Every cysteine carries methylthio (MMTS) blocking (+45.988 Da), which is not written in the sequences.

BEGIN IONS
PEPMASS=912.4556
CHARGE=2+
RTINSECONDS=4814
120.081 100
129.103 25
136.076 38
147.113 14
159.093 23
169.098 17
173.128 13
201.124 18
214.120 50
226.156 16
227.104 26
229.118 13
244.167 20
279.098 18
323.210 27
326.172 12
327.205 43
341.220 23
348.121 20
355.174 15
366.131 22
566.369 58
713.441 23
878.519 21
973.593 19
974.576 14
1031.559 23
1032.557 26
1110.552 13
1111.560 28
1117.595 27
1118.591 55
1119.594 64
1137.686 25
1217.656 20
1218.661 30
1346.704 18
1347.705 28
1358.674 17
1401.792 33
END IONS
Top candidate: YDSIEVSGGCPIVIGLR 60%; else another sequence or form 40%
Ions assigned:
136.08	immonium Y
279.10	b2
348.12	b3-H2O
366.13	b3
1117.60	y11

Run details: The sample was sourced from Saccharomyces cerevisiae. Experimental condition: material: mitochondria; method: Orbitrap Exploris 480, DDA positive mode. Digestion protease: trypsin.